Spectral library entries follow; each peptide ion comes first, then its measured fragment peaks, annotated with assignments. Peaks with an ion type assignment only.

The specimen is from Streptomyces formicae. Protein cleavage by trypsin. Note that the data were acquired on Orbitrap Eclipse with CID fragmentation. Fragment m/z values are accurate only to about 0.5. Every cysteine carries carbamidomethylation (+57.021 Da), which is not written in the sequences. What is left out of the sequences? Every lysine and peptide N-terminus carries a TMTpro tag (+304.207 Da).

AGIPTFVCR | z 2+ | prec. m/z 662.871
318.06 [0.093] y(2)-NH3
376.25 [0.292] b(1)
417.23 [0.059] y(3)-NH3
433.28 [0.244] b(2)
518.32 [0.242] a(3)
546.34 [0.920] b(3)
547.37 [0.090] b(3) iso1
653.73 [0.152] prec-H2O^2+
744.41 [0.089] b(5)
762.41 [0.065] y(6)-NH3
779.41 [1.000] y(6)
780.36 [0.166] y(6) iso1
891.46 [0.155] b(6)
949.49 [0.508] y(8)
950.60 [0.075] y(8) iso1
990.61 [0.248] b(7)
1150.61 [0.226] b(8)
Assignment confidence: 0.99

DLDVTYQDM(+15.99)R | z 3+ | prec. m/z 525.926
322.09 [0.173] y(2)
364.60 [0.296] y(5)^2+
415.15 [0.612] y(6)^2+
424.72 [0.883] b(5)^2+
437.19 [0.368] y(3)
464.72 [0.165] y(7)^2+
497.25 [1.000] b(6)-H2O^2+
505.39 [0.320] a(2)
520.28 [0.490] prec-H2O^3+
565.19 [0.896] y(4)
566.21 [0.391] y(4) iso1
648.39 [0.617] b(3)
649.28 [0.279] b(3) iso1
728.31 [0.632] y(5)
747.43 [0.744] b(4)
748.43 [0.366] b(4) iso1
829.30 [0.441] y(6)
848.40 [0.435] b(5)
Assignment confidence: 0.99